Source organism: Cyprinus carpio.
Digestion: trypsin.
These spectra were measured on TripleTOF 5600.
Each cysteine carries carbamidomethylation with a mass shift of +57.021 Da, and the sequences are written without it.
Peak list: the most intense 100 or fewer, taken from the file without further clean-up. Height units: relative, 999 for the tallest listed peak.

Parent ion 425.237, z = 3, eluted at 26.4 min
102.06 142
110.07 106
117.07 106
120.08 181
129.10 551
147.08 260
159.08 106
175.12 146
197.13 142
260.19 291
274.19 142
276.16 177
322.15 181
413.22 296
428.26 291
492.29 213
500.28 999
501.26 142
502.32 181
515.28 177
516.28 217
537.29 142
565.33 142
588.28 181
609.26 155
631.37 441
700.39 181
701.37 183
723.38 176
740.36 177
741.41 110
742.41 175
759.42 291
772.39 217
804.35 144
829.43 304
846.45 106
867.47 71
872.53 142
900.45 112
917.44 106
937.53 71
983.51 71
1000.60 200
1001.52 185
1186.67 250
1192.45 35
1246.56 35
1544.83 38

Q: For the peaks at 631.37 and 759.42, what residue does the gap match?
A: Observed difference: 128.05. Matching residue: glutamine (Q). Residue mass: 128.06.

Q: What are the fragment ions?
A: 102.06: Imm-E, 117.07: a(2), 129.10: y(1)-H2O, 260.19: y(2), 492.29: y(8)-NH3²⁺, 502.32: y(4), 515.28: b(5), 565.33: y(9)²⁺, 631.37: y(5), 741.41: y(6)-H2O, 742.41: y(6)-NH3, 759.42: y(6), 772.39: b(7), 867.47: b(8)-H2O, 872.53: y(7), 1000.60: y(8), 1186.67: y(10)

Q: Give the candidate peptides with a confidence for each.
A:
1. SGEKLQELELK 99%

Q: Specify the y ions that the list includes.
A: y2, y4, y5, y6, y7, y8, y9 and y10.